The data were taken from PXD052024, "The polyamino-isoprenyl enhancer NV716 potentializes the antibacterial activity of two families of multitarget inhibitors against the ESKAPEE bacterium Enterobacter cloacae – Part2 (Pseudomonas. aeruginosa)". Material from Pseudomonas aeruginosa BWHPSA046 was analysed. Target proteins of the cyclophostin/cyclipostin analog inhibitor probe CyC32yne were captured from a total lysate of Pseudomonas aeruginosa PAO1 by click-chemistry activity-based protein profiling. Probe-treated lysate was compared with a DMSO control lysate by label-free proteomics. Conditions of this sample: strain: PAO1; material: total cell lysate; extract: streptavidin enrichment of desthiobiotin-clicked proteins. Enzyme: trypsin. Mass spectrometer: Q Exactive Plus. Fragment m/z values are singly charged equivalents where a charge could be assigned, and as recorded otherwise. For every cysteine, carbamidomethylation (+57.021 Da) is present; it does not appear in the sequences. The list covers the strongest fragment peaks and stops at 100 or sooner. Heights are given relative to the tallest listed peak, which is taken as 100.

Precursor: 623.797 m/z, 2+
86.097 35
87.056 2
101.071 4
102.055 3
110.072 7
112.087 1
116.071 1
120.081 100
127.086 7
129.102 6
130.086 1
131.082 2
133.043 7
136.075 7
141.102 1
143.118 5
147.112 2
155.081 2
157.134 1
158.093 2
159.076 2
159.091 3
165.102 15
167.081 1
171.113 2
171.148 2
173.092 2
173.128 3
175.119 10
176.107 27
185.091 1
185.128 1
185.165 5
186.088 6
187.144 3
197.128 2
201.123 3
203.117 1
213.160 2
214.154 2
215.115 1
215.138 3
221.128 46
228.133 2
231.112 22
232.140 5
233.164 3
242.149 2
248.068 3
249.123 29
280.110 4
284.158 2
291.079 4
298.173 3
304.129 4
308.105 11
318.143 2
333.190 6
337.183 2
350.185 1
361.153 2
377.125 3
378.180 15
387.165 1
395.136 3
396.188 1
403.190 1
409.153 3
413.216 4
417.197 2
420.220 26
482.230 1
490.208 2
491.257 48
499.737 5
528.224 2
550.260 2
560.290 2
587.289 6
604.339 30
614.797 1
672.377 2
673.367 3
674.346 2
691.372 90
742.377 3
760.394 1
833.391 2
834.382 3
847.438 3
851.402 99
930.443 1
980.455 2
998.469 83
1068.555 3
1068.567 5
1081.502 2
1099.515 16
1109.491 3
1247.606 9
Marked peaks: 175.119 -> y1; 232.140 -> y2; 333.190 -> y3; 420.220 -> y4; 491.257 -> y5; 604.339 -> y6; 691.372 -> y7; 851.402 -> y8; 998.469 -> y9; 499.737 -> y9²⁺; 1099.515 -> y10; 550.260 -> y10²⁺; 249.123 -> b2; 396.188 -> b3; 158.093 -> y1-NH3; 215.115 -> y2-NH3; 403.190 -> y4-NH3; 673.367 -> y7-H2O; 674.346 -> y7-NH3; 337.183 -> y7-H2O²⁺; 833.391 -> y8-H2O; 834.382 -> y8-NH3; 417.197 -> y8-H2O²⁺; 980.455 -> y9-H2O; 1081.502 -> y10-H2O; 231.112 -> b2-H2O; 378.180 -> b3-H2O; 221.128 -> a2; 614.797 -> precursor-H2O²⁺; 131.082 -> int AS-CO; 157.134 -> int LA-CO; 159.076 -> int AS; 173.128 -> int SL-CO; 185.128 -> int LA; 201.123 -> int SL; 248.068 -> int CS; 280.110 -> int FC-CO; 308.105 -> int FC; 361.153 -> int CSL; 377.125 -> int FCS-H2O; 395.136 -> int FCS; 409.153 -> int TFC; 86.097 -> Imm-L/I; 112.087 -> Imm-R-NH3; 120.081 -> Imm-F; 133.043 -> Imm-C(cam)
Suggested sequence: FTFCSLASTGR (99%)
Calculated monoisotopic mass: 1245.5812 Da
Backbone bonds with an ion: 10 of 10
Protein's organism: Pseudomonas aeruginosa
Observed mass: 1245.579 Da
Order taken from the database: none